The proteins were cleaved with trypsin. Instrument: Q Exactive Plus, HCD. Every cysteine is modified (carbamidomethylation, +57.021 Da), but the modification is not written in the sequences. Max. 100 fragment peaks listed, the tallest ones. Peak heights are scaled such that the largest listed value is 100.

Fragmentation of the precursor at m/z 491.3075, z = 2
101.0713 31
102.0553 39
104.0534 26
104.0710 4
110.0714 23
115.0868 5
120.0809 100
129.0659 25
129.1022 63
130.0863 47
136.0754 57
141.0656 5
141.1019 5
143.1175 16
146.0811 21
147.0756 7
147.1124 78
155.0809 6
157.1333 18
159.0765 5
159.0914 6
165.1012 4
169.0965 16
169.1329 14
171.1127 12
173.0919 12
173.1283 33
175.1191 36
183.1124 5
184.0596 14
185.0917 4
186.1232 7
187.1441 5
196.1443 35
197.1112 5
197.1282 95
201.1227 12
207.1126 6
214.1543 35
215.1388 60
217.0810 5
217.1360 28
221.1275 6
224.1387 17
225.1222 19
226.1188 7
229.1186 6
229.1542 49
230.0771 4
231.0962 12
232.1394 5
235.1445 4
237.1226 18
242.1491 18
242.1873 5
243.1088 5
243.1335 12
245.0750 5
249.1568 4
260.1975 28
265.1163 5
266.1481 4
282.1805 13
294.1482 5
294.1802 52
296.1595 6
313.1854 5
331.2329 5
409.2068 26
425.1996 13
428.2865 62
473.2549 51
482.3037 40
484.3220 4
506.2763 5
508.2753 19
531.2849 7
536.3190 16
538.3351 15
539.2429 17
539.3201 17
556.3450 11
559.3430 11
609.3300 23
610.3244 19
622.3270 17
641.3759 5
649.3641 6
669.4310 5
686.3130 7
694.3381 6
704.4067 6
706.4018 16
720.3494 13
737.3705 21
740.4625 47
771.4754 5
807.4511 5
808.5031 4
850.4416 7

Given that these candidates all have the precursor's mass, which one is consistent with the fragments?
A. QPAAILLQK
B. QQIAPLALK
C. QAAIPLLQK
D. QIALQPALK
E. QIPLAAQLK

D: QIALQPALK. b and y ions that find a matching peak: 2 for A, 3 for B, 1 for C, 9 for D and 4 for E.

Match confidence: 99%
Peak identities:
ion	m/z
y1	147.1124
y2	260.1975
y3	331.2329
y4	428.2865
y5	556.3450
y6	669.4310
y7	740.4625
b2	242.1491
b3	313.1854
y1-H2O	129.1022
y1-NH3	130.0863
y2-H2O	242.1873
y5-NH3	539.3201
b2-H2O	224.1387
b2-NH3	225.1222
b3-NH3	296.1595
b5-H2O	536.3190
b7-H2O	704.4067
a1	101.0713
a2	214.1543
prec-H2O++	482.3037
internal PAL	282.1805